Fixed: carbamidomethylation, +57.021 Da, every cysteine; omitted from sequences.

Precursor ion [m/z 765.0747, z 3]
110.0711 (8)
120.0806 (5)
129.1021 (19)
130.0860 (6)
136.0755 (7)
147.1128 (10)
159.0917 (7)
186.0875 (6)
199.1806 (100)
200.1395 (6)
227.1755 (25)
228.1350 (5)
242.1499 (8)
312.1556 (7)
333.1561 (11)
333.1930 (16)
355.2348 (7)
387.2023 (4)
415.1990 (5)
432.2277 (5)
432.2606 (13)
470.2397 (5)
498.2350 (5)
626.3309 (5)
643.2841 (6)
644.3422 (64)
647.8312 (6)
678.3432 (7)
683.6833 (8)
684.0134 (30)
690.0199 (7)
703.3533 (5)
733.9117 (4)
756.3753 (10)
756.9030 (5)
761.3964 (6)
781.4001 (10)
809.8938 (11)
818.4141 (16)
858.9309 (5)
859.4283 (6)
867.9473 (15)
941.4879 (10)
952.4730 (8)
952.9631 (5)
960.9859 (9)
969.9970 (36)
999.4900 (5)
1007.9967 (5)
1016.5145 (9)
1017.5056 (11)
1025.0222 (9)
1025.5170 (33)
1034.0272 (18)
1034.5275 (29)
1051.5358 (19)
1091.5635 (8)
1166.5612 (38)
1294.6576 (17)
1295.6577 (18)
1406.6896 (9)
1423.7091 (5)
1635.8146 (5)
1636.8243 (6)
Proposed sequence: LIQGFVNNLKDGNVHPDVWK, confident
Modified residues: none
Elemental formula: C105H161N29O29
Calculated mass: 2292.2015 Da
Precursor mass error: +0.3 ppm
Precursor neutral mass: 2292.202 Da
Peak annotations: 147.1128 -> y1, 333.1930 -> y2, 432.2606 -> y3, 644.3422 -> y5, 781.4001 -> y6, 1051.5358 -> y9, 1166.5612 -> y10, 1294.6576 -> y11, 647.8312 -> y11(2+), 761.3964 -> y13(2+), 1635.8146 -> y14, 818.4141 -> y14(2+), 867.9473 -> y15(2+), 941.4879 -> y16(2+), 969.9970 -> y17(2+), 1034.0272 -> y18(2+), 227.1755 -> b2, 355.2348 -> b3, 129.1021 -> y1-H2O, 130.0860 -> y1-NH3, 626.3309 -> y5-H2O, 432.2277 -> y7-NH3(2+), 960.9859 -> y17-H2O(2+), 1025.0222 -> y18-H2O(2+), 1025.5170 -> y18-NH3(2+), 199.1806 -> a2, 186.0875 -> internal QG, 200.1395 -> internal NL-CO, 228.1350 -> internal NL, 242.1499 -> internal IQ, 312.1556 -> internal PDV, 333.1561 -> internal QGF, 498.2350 -> internal PDVW, 110.0711 -> immonium H, 120.0806 -> immonium F, 159.0917 -> immonium W, 1034.5275 -> y18(2+) M+1, 1295.6577 -> y11 M+1, 1636.8243 -> y14 M+1

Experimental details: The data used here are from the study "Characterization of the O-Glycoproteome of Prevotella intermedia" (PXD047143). Origin (species): Prevotella intermedia ATCC 25611 = DSM 20706. Recorded for this sample: strain: ATCC 25611. Digested with trypsin. Instrument | Orbitrap Fusion Lumos.